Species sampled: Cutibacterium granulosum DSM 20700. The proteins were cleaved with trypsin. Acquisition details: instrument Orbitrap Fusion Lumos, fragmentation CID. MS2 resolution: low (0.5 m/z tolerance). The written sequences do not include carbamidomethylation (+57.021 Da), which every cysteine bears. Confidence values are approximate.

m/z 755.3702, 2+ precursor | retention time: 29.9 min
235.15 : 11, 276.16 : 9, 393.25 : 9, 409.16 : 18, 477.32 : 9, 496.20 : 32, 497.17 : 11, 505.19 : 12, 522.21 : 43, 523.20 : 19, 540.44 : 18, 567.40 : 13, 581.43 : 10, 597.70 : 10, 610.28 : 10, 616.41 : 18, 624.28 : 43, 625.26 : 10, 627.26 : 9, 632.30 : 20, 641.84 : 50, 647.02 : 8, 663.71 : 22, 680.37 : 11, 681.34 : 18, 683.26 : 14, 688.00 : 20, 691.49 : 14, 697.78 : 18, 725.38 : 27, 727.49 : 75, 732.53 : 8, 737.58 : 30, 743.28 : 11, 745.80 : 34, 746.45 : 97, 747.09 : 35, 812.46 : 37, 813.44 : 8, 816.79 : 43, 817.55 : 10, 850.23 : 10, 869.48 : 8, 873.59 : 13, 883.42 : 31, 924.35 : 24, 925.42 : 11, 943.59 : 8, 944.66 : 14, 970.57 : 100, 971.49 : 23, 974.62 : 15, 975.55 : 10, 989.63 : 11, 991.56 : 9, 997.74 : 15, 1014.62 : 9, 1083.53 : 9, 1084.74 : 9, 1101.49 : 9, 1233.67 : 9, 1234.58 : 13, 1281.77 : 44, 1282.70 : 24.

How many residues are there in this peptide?
15 residues in total.

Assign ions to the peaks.
ion	m/z
y4	496.20
y5 +A	567.40
y6 +G	624.28
y7 +T	725.38
y8 +S	812.46
y9 +A	883.42
y10 +S	970.57
y13 +PTL	1281.77
b5	540.44
b6 +S	627.26
b10	943.59
b11 +A	1014.62
b12 +S	1101.49
b5-H2O	522.21
b6-NH3	610.28
b7-H2O	680.37
b7-NH3	681.34
b9-NH3	869.48
y3 or b4-H2O	409.16
y11 or b12-H2O	1083.53
parent-H2O++	746.45
y4 13C	497.17
y6 13C	625.26
y8 13C	813.44
y10 13C	971.49
y13 13C	1282.70

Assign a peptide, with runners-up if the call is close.
- NNPTLSASTGASYAR	near certain, 99%

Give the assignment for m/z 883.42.
m/z 883.42 is identified as y9, representing the last 9 residues (ASTGASYAR), charge 1+.